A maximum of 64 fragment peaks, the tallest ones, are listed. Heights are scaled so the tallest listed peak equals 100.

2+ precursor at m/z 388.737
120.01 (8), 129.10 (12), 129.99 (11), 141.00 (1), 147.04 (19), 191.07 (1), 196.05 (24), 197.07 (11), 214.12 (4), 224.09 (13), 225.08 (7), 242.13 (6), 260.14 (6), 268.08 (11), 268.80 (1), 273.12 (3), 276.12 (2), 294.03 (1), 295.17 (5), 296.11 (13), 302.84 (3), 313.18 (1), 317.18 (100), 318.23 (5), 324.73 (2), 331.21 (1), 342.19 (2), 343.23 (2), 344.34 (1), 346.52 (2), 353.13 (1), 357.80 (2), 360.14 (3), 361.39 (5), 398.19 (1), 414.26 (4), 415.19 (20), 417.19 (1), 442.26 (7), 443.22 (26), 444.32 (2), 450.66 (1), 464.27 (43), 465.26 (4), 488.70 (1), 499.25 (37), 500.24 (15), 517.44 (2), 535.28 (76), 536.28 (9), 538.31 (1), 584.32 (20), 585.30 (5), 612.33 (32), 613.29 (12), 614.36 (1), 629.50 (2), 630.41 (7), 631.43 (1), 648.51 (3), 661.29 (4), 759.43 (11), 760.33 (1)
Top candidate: QLAFGLK (confidence 99%)
Mods: none
Chemical formula: C37H61N9O9
Calculated mass: 775.4592 Da
Matched intensity: 68%
Bonds covered: 6 of 6
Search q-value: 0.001
Protein: Large ribosomal subunit protein uL10 (rplJ, Q5ZZR9)
Position in protein: 167-173
Peak identities:
317.18: y(3)
535.28: y(5)
464.27: y(4)
499.25: b(5)-H2O
612.33: b(6)-H2O
443.22: b(4)-NH3
147.04: y(1)
296.11: b(3)-NH3
224.09: b(2)-H2O
129.10: y(1)-H2O
268.08: y(5) 2+
536.28: y(5) M+1
120.01: immonium F
630.41: b(6)
442.26: b(4)-H2O
260.14: y(2)
295.17: b(3)-H2O
465.26: y(4) M+1
214.12: a(2)
648.51: y(6)
444.32: b(4)-NH3 M+1

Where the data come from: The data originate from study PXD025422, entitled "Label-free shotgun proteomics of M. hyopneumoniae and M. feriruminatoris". Species in the dataset: Mesomycoplasma hyopneumoniae 232 and Mycoplasma feriruminatoris. Experimental condition: strain: 232; material: cells; medium: Hayflick medium without glucose with 0.5% sodium pyruvate; time: 48 h growth. Proteolysis was carried out with trypsin. The spectra come from LTQ Orbitrap Velos, and fragmentation was by CID. The fragment scans are low resolution (about ±0.5 m/z).